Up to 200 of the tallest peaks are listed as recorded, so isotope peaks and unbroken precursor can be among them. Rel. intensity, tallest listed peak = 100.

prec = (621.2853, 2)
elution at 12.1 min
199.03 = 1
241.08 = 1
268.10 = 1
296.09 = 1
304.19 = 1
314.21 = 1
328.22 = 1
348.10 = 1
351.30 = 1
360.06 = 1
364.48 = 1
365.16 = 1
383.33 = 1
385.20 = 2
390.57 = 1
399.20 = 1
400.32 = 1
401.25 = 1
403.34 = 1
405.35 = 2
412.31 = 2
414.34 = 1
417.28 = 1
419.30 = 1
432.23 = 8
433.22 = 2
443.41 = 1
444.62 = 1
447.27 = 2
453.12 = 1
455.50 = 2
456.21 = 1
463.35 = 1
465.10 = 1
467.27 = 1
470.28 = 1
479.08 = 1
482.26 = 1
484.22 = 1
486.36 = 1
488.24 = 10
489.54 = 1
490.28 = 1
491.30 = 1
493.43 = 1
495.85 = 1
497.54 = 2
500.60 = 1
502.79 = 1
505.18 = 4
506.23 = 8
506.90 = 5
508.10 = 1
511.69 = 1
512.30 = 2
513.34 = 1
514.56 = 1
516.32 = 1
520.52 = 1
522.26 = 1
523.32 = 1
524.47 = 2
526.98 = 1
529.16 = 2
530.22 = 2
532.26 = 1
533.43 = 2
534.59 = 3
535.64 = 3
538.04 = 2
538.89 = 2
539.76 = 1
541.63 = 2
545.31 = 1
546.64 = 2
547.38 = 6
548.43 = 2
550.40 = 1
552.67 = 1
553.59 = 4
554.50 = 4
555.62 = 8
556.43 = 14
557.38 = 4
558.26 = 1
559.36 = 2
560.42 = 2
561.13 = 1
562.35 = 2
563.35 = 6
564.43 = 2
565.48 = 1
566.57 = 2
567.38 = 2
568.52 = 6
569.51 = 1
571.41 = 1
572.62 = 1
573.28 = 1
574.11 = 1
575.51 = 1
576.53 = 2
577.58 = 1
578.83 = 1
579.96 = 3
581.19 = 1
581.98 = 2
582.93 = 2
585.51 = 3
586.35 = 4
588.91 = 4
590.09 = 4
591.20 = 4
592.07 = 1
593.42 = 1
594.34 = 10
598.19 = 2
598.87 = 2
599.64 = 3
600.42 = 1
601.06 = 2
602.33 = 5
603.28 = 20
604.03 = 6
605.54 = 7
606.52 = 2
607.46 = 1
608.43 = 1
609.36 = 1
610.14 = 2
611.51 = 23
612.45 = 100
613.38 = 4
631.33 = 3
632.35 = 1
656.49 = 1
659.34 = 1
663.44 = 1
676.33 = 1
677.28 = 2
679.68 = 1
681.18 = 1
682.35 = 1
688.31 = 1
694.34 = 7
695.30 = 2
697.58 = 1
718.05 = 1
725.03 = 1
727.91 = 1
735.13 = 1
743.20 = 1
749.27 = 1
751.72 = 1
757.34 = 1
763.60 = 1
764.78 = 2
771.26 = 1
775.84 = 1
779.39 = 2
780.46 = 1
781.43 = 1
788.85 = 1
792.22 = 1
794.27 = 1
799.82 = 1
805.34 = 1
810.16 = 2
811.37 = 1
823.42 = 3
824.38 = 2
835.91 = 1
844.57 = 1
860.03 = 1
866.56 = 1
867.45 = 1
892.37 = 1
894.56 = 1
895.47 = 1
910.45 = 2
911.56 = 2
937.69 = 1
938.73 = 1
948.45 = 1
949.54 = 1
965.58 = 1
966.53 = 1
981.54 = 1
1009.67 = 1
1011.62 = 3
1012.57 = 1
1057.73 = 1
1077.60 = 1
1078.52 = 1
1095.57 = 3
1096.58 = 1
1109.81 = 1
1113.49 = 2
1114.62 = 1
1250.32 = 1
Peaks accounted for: 432.23 = y3 | 433.22 = y3 isotope | 506.23 = y8 2+ | 547.38 = y4 | 548.43 = y4 isotope | 612.45 = p-H2O 2+ | 694.34 = y5 | 810.16 = b7 | 823.42 = y6 | 824.38 = y6 isotope | 910.45 = y7 | 911.56 = y7 isotope | 1011.62 = y8 | 1012.57 = y8 isotope
Peptide candidates:
1) ETTSEFDREK 0.99
Elemental formula: C51H80N14O22
Share of listed intensity explained: 29%
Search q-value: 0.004
Protein: Chaperonin GroEL (groEL, P28598)
Position in protein: 353-362
Organism: Bacillus subtilis
Cleavage: one end was not made by the enzyme

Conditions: organism=Bacillus subtilis subsp. subtilis str. 168. Sample conditions: strain: 168 trp+; material: cells (intracellular proteins); extract: Lys-C digest; method: LTQ Orbitrap Elite, CID. Fragmented by CID. Fragment tolerance: 0.5 m/z.